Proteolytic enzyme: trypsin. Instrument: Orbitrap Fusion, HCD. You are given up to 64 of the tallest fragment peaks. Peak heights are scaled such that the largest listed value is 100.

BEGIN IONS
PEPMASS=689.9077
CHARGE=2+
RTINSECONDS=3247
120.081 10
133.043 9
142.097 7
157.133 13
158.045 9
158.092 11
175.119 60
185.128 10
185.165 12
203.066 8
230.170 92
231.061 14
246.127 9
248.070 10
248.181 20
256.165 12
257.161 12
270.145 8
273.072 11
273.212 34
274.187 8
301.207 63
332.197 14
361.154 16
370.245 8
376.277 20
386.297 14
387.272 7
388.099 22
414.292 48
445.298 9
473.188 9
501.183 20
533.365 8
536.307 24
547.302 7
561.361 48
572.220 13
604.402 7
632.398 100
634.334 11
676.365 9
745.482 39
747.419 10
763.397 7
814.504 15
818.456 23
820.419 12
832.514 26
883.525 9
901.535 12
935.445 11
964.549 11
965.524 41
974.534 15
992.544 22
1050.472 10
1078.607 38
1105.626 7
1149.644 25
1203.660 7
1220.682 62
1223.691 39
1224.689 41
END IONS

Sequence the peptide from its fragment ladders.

The 2+ precursor at m/z 689.9077 corresponds to a neutral mass of 1377.801 Da.

For the y series, read from the C-terminus and start from water plus a proton (19.018):
y1 175.119: +156.101 = R
y2 274.187: +99.068 = V
y3 387.272: +113.085 = L/I
y4 547.302: +160.030 = C(+57.02)
y5 634.334: +87.032 = S
y6 747.419: +113.085 = L/I
y7 818.456: +71.037 = A
y8 965.524: +147.068 = F
y9 1078.607: +113.083 = L/I
Last y ion to MH+: 300.20 = A with the terminal +229.16

b series | from N-terminus | start H+ (1.007):
b1 301.207: +300.200 = A with the terminal +229.16
b2 414.292: +113.085 = L/I
b3 561.361: +147.069 = F
b4 632.398: +71.037 = A
b5 745.482: +113.084 = L/I
b6 832.514: +87.032 = S
b7 992.544: +160.030 = C(+57.02)
b8 1105.626: +113.082 = L/I
The gap from the last b ion to the whole peptide (MH+, less water) is 255.17, which corresponds to tentatively R + V, order unknown

Peptide match [TMT6plex]-ALFAISC[Carbamidomethyl]LVR; calc. mass 1377.801 Da. The ladders do not distinguish L from I.

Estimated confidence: high
Interpreted peaks: 175.119 (y1); 274.187 (y2); 387.272 (y3); 547.302 (y4); 634.334 (y5); 747.419 (y6); 818.456 (y7); 965.524 (y8); 1078.607 (y9); 301.207 (b1); 414.292 (b2); 561.361 (b3); 632.398 (b4); 745.482 (b5); 832.514 (b6); 992.544 (b7); 1105.626 (b8); 158.092 (y1-NH3); 257.161 (y2-NH3); 370.245 (y3-NH3); 814.504 (b6-H2O); 974.534 (b7-H2O); 273.212 (a1); 386.297 (a2); 533.365 (a3); 604.402 (a4); 964.549 (a7); 157.133 (int AI-CO); 185.128 (int AI); 248.070 (int SC[Carbamidomethyl]); 332.197 (int LFA); 361.154 (int ISC[Carbamidomethyl]); 120.081 (immonium F); 133.043 (immonium C(cam)); 230.170 (tag ion)